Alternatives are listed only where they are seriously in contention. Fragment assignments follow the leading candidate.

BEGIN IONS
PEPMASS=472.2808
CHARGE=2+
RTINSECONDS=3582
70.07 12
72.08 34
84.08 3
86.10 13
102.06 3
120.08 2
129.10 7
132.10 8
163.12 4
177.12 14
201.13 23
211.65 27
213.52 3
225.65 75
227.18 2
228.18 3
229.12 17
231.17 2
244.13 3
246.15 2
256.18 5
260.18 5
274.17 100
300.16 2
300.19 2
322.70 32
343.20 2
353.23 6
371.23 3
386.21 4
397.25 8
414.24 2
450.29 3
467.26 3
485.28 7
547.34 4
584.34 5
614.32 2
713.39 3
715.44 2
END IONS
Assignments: y1 +L (132.10), y2 +V (231.17), y7 (715.44), b2 +DL (229.12), b3 +A (300.16), b7 (713.39), a2 (201.13), int PTSK (414.24), immonium P (70.07), immonium V (72.08), immonium K-NH3 (84.08), immonium L/I (86.10)
Best match: DLAPTSKVL [tentative, 55%]; else VEAADKVVL [speculative, 30%]
The fragments do not clearly separate these candidates.

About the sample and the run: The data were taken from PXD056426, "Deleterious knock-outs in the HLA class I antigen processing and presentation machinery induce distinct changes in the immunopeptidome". The material is from Homo sapiens. The study examines how knocking out single genes of the HLA class I antigen processing and presentation machinery (B2M, TAP1, TAP2, TAPBP, IRF2, PDIA3, ERAP1, GANAB, SPPL3, CANX, CALR) in isogenic HAP1 cells changes the presented immunopeptidome compared with wild type cells. Three biological replicates per clone were immunoprecipitated for HLA-I peptides and measured by DDA and DIA, alongside shotgun proteomics. Proteolytic digestion was not part of the sample preparation. Acquisition details: instrument Q Exactive HF, fragmentation HCD.